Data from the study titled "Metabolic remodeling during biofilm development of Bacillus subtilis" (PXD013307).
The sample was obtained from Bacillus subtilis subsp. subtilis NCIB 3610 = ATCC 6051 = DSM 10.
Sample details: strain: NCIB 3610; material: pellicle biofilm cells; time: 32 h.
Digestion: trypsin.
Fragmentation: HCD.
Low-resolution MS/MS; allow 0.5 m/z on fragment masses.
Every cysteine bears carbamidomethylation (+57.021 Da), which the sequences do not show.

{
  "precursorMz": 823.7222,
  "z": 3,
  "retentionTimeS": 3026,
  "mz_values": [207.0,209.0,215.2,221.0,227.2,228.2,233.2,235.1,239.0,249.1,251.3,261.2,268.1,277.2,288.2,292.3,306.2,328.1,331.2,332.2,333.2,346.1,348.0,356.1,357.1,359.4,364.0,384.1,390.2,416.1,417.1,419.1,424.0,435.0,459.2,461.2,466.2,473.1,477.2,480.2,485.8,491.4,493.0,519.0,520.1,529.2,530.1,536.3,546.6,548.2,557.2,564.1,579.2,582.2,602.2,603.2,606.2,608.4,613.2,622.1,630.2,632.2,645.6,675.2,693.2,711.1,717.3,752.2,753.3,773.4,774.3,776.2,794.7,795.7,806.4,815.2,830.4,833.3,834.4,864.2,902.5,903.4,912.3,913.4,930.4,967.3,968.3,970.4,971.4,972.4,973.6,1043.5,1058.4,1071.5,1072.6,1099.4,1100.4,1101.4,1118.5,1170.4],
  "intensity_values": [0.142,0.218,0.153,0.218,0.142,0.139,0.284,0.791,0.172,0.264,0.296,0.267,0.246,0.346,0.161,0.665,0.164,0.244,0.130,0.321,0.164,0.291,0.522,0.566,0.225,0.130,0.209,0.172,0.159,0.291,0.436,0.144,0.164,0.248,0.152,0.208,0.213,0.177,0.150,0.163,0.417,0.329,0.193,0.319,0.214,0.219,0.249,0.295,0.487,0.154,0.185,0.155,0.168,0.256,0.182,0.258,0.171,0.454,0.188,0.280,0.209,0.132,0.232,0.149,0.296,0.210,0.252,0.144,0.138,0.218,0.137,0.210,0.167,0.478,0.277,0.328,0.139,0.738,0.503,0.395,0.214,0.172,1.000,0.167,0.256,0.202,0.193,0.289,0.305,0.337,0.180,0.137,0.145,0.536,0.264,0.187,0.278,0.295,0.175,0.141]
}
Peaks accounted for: a3 at 328.1; b3 at 356.1; y6^2 at 417.1; y3 at 466.2; y7^2 at 485.8; b4 at 519.0; b14^3 at 546.6; y15^3 at 608.4; y4 at 613.2; b5-17 at 630.2; y5 at 776.2; y6-18 at 815.2; y6 at 833.3; y6 isotope at 834.4; y15^2 at 912.3; y7 at 970.4; y8 at 1071.5; y8 isotope at 1072.6; b9 at 1099.4; y9 at 1170.4
Suggested sequence: [Gln->pyro-Glu]-QMIYQPHAFEAVTHGYFYQR (prob. 0.99)
Modified residues: cyclisation to pyroglutamate on the N-terminus; Formula: C116H157N29O30S; Calculated mass: 2468.1372 Da; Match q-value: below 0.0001; Protein: Cell wall hydrolase CwlJ (cwlJ, P42249); Protein positions: 56-75; Observed mass: 2468.145 Da